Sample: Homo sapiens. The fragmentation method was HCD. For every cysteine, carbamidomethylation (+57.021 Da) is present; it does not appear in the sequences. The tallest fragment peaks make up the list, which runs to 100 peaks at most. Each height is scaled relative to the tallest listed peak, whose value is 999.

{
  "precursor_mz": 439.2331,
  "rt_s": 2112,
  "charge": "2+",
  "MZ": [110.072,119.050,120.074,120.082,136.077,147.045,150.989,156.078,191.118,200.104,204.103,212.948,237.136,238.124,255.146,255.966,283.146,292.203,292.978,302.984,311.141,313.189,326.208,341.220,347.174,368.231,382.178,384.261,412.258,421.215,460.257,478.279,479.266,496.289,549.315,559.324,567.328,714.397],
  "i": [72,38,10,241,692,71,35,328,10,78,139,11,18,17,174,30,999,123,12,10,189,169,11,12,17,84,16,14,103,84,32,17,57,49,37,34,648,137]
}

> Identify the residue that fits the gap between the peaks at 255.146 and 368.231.
They sit 113.085 apart, and that matches leucine or isoleucine (L/I) (residue mass 113.084).

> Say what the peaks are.
H immonium	110.07
F immonium	120.08
Y immonium	136.08
y1	156.08
int. AQ	200.10
y2-H2O	237.14
y2	255.15
a2	283.15
b2	311.14
int. AQI	313.19
int. QIV	341.22
int. FAQ	347.17
y3	368.23
b3	382.18
int. AQIV	412.26
int. FAQI	460.26
y4-H2O	478.28
y4-NH3	479.27
y4	496.29
y5	567.33
y6	714.40

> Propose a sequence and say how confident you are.
  YFAQIVH (99%)

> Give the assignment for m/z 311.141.
m/z 311.141 is identified as b2, representing the first 2 residues (YF), charge 1+.

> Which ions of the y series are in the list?
y1, y2, y3, y4, y5 and y6.

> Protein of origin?
SNF-related serine/threonine-protein kinase (SNRK, Q9NRH2), residues 119 to 125.